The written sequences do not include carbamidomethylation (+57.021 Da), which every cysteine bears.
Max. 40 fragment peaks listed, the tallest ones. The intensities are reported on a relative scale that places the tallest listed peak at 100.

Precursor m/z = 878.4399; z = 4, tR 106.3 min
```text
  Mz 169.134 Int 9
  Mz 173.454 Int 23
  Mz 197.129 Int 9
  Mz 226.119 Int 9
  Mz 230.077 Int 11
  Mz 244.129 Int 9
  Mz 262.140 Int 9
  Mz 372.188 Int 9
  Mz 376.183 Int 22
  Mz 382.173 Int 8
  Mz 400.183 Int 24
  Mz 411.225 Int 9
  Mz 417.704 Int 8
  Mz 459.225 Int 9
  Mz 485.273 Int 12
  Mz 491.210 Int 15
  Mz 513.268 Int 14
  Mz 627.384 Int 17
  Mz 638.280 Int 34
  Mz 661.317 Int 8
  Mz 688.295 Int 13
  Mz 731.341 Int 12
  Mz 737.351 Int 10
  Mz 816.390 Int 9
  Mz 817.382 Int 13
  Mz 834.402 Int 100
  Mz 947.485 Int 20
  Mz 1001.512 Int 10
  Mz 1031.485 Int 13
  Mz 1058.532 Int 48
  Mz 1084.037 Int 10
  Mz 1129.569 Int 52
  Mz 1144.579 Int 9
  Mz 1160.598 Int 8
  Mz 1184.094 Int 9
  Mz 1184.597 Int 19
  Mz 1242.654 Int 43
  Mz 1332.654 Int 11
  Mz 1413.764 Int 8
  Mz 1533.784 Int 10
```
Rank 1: VDKGEMATQALSIMEDRPHQINVLPVFDNDK
Probability correct: 90%
Other possibilities: none
Modifications: none
Theoretical neutral mass: 3509.7283 Da
Precursor mass error: +0.6 ppm
Bonds covered: 12 of 30
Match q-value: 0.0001
Protein: Sugar isomerase, KpsF/GutQ family (kdsD, D5REE4)
Position in protein: 279-309
Organism: Fusobacterium nucleatum
Stretches of unproven order: V1-A7, T8-A10, S12-I13, M14-I21, N22-V23, D30-K31
Assigned peaks: 169.134 is internal-PV-CO | 197.129 is internal-PV | 244.129 is y2-H2O | 262.140 is y2 | 372.188 is internal-ATQA | 376.183 is y3 | 417.704 is y7(2+) | 459.225 is internal-PVFD | 491.210 is y4 | 638.280 is y5 | 688.295 is internal-PVFDND | 731.341 is b7 | 737.351 is y6 | 816.390 is y7-H2O | 817.382 is y7-NH3 | 834.402 is y7 | 947.485 is y8 | 1031.485 is b10 | 1084.037 is y18(2+) | 1144.579 is b11 | 1160.598 is y10 | 1184.094 is y20(2+) | 1184.597 is y20(2+) isotope
Likely interfering peptide: DGGLGIIAGGGMEPELLR/2 at m/z 877.96, with 230.077 is b3 | 400.183 is b5 | 513.268 is b6 | 627.384 is y5 | 1001.512 is y9 | 1058.532 is y10 | 1129.569 is y11 | 1242.654 is y12

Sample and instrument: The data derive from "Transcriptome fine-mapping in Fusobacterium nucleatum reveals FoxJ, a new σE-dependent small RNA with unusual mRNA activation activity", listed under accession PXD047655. Sample species: Fusobacterium nucleatum subsp. nucleatum ATCC 23726. Sample details: strain: ATCC 23726; material: cells; genome: NZ_CP028109.1. Proteolytic enzyme: trypsin. The instrument was Orbitrap Fusion, and the fragmentation method was HCD.